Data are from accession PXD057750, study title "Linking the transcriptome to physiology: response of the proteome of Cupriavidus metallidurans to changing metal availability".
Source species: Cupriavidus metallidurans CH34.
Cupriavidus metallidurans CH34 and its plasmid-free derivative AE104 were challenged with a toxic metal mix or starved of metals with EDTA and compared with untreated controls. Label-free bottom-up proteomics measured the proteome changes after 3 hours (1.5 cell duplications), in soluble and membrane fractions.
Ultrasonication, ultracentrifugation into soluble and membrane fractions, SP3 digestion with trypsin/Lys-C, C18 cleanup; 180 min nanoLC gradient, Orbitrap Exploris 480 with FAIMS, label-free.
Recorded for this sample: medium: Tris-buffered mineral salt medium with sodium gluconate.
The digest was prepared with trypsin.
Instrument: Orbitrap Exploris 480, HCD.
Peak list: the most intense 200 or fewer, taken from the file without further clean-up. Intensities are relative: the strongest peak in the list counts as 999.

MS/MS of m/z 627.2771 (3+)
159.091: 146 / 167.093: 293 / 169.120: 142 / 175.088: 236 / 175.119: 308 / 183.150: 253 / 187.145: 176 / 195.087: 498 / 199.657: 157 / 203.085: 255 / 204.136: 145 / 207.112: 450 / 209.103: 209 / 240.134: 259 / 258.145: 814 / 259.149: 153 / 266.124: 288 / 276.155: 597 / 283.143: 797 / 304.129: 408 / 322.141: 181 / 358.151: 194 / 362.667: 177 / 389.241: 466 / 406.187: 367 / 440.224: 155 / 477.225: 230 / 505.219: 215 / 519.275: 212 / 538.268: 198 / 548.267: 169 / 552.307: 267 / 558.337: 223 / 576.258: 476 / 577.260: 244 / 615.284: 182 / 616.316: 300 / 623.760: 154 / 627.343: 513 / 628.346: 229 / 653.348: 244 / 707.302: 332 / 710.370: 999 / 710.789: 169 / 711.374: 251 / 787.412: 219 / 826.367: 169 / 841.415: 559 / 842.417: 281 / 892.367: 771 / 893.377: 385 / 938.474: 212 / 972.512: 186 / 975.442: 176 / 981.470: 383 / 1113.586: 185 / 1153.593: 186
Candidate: FYGHAMQGM[Oxidation]MGTYLEK
Chance of being right: 95%
Close rivals: none
Modified residues: oxidation on M9; Chemical formula: C83H122N20O24S3; Theoretical neutral mass: 1878.8103 Da; Precursor mass error: -0.4 ppm; Matched intensity: 63%; Backbone bonds with an ion: 10 of 15; From protein: Transcriptional regulator of Polyhydroxyalkanoate synthesis (Repressor) (phaR, Q1LNN4); Precursor neutral mass: 1878.809 Da; Order not fixed by the main ion series: F1-H4, Q7-G8, E15-K16
Fragment matches: 167.093 GH-CO internal, 175.088 AM-CO internal, 195.087 GH internal, 203.085 AM internal, 209.103 HA internal, 258.145 y2-H2O, 259.149 y2-H2O M+1, 266.124 GHA internal, 276.155 y2, 283.143 a2, 304.129 GTY-H2O internal, 322.141 GTY internal, 358.151 YGH internal, 389.241 y3, 477.225 a4, 505.219 b4, 552.307 y4, 576.258 b5, 577.260 b5 M+1, 653.348 y5, 707.302 b6, 710.370 y6, 711.374 y6 M+1, 841.415 y7, 842.417 y7 M+1, 892.367 b8, 893.377 b8 M+1, 981.470 y9-CH4SO